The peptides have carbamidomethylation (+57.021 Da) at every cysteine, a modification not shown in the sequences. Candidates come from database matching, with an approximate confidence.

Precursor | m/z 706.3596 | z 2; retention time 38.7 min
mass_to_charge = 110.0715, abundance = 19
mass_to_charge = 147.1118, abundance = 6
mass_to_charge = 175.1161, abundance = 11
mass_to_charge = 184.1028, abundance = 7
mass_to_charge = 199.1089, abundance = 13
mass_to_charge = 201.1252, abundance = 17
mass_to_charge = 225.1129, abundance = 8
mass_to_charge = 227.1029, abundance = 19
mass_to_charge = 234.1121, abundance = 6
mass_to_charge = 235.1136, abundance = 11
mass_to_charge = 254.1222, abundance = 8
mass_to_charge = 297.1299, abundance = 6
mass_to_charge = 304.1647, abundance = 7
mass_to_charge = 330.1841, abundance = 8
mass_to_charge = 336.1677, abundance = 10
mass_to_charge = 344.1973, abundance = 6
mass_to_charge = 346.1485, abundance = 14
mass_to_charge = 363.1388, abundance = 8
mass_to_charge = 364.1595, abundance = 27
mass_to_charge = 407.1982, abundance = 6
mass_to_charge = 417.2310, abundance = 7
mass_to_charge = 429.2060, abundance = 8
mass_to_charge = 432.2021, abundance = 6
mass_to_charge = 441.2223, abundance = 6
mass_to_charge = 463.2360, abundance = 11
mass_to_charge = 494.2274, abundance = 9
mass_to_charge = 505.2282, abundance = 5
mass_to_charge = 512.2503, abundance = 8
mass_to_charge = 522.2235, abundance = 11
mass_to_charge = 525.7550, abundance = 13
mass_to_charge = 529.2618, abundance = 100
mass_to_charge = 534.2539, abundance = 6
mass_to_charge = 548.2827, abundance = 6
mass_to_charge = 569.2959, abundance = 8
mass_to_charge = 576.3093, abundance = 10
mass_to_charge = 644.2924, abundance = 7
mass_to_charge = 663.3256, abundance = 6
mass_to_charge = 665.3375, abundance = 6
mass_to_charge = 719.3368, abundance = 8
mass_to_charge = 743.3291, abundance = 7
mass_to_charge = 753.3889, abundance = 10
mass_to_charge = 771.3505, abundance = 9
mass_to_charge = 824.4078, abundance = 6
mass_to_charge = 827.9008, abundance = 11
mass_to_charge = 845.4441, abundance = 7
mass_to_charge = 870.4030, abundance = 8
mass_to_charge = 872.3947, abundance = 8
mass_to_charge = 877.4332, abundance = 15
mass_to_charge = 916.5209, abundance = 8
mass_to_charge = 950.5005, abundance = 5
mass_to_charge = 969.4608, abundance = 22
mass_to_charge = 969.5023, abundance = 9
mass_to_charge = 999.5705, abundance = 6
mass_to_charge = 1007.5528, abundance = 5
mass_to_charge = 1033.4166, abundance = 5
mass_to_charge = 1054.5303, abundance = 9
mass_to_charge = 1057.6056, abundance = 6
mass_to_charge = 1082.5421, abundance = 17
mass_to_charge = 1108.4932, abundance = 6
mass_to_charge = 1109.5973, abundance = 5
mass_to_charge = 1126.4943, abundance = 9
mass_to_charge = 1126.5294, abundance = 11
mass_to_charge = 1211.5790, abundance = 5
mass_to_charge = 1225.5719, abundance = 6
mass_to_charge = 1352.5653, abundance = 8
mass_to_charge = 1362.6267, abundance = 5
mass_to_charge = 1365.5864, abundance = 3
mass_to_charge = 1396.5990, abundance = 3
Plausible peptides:
1. SLELSEALQHER - confident, 99%
Chemical formula: C59H98N18O22
Theoretical neutral mass: 1410.7103 Da
Precursor mass error: -4.0 ppm
Backbone bonds with an ion: 6 of 11
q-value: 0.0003
Source protein: Pericentrin (Pcnt, P48725)
Position in protein: 2395-2406
What each peak is: 175.1161 y1 +R | 441.2223 y3 +HE | 753.3889 y6 +ALQ | 969.4608 y8 +SE | 1082.5421 y9 +L | 1211.5790 y10 +E | 665.3375 y5-NH3 | 110.0715 imm H

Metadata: Sample species: Mus musculus. Experimental condition: material: testis; genotype: PRSS37-EGFP knock-in heterozygous; extract: anti-GFP immunoprecipitation. Peptides were generated by digestion with trypsin. Measured on TripleTOF 5600.